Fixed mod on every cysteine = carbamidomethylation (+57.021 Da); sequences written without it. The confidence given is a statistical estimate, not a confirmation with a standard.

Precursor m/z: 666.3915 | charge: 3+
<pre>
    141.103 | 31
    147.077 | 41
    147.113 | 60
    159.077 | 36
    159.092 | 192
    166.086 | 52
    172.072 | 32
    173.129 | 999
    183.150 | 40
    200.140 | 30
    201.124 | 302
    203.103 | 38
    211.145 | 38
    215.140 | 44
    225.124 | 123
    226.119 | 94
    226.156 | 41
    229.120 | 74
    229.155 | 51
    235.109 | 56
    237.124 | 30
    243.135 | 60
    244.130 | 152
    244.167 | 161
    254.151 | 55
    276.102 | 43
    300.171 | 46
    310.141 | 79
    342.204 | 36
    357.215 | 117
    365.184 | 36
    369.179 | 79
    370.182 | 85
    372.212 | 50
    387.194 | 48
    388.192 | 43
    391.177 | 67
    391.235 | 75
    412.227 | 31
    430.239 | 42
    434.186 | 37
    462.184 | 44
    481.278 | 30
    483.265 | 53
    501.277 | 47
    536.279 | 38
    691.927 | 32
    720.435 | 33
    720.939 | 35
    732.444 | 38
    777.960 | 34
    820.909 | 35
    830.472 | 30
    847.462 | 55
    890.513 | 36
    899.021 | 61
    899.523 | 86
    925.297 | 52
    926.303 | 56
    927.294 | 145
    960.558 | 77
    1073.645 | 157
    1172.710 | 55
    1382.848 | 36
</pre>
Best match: TVSGVNGPLVILDNVKFPK (secure)
Chemical formula: C92H153N23O26 | Error: +8.5 ppm | Bonds covered: 10 of 18 | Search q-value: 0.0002 | From protein: Vacuolar proton pump subunit B (NEMVEDRAFT_v1g99968, A7S0L1) | Species: Nematostella vectensis | Order not fixed by the main ion series: T1-V2, S3-N6, P8-L9, L12-D13, N14-K16
Peak identities:
- 147.113: y(1)
- 172.072: internal-NG
- 173.129: a(2)
- 183.150: internal-PL-CO
- 201.124: b(2)
- 211.145: internal-PL
- 226.119: internal-VSG-H2O
- 226.156: y(2)-H2O
- 229.120: internal-LD
- 244.130: internal-VSG
- 244.167: y(2)
- 342.204: internal-ILD
- 391.235: y(3)
- 691.927: y(12)²⁺
- 720.435: y(13)²⁺
- 720.939: y(13)²⁺ 13C
- 732.444: y(6)
- 890.513: y(17)-NH3²⁺
- 899.021: y(17)²⁺
- 899.523: y(17)²⁺ 13C
- 960.558: y(8)
- 1073.645: y(9)
- 1172.710: y(10)
- 1382.848: y(12)

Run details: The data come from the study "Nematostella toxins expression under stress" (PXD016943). The origin of the sample is Nematostella vectensis. Conditions of this sample: material: whole polyps (3 females pooled); strain: North Carolina population; treatment: control (20 °C, normal conditions). For digestion, trypsin was used. Instrument: Q Exactive, HCD.